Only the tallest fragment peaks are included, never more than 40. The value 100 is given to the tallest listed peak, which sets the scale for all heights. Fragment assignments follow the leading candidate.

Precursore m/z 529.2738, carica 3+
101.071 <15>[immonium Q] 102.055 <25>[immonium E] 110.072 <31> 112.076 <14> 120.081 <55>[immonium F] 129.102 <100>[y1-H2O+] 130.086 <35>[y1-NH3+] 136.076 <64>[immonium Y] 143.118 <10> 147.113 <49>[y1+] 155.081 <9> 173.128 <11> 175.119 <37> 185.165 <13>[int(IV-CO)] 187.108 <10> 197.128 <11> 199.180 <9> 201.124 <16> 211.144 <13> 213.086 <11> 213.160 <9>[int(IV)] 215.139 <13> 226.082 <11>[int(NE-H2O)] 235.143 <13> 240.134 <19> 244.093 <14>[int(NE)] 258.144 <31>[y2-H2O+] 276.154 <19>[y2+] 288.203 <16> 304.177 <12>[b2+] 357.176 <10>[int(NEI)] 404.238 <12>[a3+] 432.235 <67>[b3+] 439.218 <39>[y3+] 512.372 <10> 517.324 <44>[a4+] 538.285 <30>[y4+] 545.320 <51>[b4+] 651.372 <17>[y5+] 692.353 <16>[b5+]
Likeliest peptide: RFQIM(ox)NEIVYEK, 99%
Modifications: oxidation on M5
Monoisotopic mass: 1584.7970 Da
Explained intensity: 74%
Cleavages seen: 9 of 11
Observed mass: 1584.800 Da

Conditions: This one is from Homo sapiens. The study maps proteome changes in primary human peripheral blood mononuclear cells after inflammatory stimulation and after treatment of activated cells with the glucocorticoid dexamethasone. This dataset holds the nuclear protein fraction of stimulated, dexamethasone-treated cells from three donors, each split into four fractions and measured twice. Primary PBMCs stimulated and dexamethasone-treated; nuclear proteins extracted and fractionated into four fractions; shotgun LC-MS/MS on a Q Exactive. Recorded for this sample: material: peripheral blood mononuclear cells; treatment: inflammatory stimulation plus dexamethasone; extract: nuclear proteins; method: Q Exactive LC-MS/MS. The proteins underwent trypsin digestion. Ions fragmented via HCD.